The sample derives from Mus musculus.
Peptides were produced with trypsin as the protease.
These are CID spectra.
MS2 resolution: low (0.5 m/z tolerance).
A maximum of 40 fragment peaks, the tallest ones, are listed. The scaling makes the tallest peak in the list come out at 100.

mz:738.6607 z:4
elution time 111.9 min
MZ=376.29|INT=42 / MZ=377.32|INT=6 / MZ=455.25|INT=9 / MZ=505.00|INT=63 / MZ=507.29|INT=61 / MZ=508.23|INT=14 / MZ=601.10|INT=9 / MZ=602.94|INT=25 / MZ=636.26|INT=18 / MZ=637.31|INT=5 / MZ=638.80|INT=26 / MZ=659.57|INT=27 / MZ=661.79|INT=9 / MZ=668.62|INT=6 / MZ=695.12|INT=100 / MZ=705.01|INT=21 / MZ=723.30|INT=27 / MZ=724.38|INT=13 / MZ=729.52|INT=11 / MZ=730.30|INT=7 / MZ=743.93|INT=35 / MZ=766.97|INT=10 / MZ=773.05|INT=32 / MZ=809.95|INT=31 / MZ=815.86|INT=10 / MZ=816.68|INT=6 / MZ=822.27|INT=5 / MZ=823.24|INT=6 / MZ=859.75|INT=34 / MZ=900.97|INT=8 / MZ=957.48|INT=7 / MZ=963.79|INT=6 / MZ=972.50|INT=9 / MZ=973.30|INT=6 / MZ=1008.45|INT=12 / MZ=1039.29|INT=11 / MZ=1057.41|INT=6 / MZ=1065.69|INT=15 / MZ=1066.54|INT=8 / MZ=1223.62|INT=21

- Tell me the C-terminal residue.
  Lysine, K.

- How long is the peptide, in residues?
  Residues: 23.

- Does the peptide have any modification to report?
  Yes; a TMT 6/10/11-plex tag on the N-terminus and a TMT 6/10/11-plex tag on K23.

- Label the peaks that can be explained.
  376.29 y1+ +K(tmt), 507.29 y2+ +M, 636.26 y3+ +E, 723.30 y4+ +S, 822.27 y5+ +V, 972.50 y16++, 455.25 b6++, 1008.45 b7+ +V, 505.00 b7++, 602.94 b9++ +PV, 659.57 b10++ +L, 695.12 b11++ +A, 900.97 b15++, 957.48 b16++ +L, 1065.69 b18++ +SE, 1223.62 b21++ +VSE, 729.52 b12-H2O++, 377.32 y1+ 13C, 508.23 y2+ 13C, 637.31 y3+ 13C, 724.38 y4+ 13C

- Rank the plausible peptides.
  (tmt)-SHLVNEVPVLASPDLLSEVSEMK(tmt) - high, 99%

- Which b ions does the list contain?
  b6, b7, b9, b10, b11, b15, b16, b18 and b21.

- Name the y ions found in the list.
  y1, y2, y3, y4, y5 and y16.

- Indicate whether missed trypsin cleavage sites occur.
  No missed sites.